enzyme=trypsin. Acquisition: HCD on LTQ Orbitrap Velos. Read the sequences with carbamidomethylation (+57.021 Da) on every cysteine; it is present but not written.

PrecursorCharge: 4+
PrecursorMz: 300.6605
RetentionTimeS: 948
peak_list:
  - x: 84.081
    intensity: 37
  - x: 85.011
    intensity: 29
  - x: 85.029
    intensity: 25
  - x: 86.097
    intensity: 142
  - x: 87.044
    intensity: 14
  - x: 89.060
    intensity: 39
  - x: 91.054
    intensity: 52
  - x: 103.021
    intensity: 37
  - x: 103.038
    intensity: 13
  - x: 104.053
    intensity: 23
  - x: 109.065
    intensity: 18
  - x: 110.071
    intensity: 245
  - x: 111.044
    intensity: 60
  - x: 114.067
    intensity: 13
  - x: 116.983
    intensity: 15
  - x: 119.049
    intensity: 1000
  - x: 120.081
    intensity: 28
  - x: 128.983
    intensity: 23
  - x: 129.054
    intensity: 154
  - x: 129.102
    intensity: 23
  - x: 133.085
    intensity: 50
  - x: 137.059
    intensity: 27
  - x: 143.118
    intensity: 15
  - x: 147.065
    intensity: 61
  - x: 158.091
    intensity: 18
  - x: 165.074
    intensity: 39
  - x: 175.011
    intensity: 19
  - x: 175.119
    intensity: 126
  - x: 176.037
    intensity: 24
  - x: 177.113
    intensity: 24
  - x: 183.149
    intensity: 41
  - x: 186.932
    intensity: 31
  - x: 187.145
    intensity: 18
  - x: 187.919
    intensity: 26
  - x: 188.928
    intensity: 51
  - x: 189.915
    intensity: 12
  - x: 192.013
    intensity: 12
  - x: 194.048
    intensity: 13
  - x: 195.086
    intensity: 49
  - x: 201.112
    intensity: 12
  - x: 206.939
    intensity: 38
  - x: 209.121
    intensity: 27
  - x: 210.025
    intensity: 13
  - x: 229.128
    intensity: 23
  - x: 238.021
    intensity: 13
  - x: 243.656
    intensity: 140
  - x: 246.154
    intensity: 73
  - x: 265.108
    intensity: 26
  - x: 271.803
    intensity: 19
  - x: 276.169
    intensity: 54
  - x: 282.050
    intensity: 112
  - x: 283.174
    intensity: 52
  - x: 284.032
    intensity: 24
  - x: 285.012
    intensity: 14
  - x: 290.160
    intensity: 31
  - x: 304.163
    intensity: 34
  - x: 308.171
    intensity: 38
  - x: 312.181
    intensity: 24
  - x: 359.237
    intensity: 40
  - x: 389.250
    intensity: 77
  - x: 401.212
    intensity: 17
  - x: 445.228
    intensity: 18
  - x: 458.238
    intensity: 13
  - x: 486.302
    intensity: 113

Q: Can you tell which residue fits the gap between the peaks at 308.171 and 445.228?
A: The peaks are 137.057 apart, matching histidine (H) with residue mass 137.059.

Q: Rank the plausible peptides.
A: HGIHMQHIAR
Estimated probability: 99%

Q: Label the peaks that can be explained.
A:
L/I immonium	86.097
M immonium	104.053
H immonium	110.071
y1-17	158.091
y1	175.119
b2	195.086
y2-17	229.128
y2	246.154
b3-18	290.160
y5-17^2+	304.163
b3	308.171
y3	359.237
b4	445.228